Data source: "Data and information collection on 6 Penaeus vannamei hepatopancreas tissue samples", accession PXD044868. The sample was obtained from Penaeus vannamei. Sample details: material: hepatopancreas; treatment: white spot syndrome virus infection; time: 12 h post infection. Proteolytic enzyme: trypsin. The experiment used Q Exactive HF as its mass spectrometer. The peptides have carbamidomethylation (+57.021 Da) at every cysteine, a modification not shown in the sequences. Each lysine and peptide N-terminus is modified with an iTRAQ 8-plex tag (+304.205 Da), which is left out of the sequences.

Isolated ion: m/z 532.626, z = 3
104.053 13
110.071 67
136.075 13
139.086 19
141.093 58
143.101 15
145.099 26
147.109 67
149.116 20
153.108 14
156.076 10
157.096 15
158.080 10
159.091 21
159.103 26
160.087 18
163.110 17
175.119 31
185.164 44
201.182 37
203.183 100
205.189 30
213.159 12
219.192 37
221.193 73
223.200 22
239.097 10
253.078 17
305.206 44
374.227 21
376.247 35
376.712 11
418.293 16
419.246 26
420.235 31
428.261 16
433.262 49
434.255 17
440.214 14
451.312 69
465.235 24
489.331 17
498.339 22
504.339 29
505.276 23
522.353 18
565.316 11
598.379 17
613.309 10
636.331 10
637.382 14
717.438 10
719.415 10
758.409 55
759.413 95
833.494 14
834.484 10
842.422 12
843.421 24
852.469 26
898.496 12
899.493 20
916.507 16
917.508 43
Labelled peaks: 175.119 (y1 +R); 428.261 (y4 +GVP); 565.316 (y5 +H); 440.214 (y8^2 +GPC); 376.247 (b1 +A); 489.331 (b2 +L); 717.438 (b4 +ID); 613.309 (b9^2); 110.071 (imm(H))
Best match: ALIDGPCHGVPR - 0.90
PTMs: only the fixed ones; Formula: C62[13C]7H114N21[15N]O19S; Theoretical neutral mass: 1594.8557 Da; Matched intensity: 12%; Bonds covered: 7 of 11; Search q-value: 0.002; Source protein: Large ribosomal subunit protein eL14 (C7M84_017296, A0A423SKL5); Position in protein: 65-76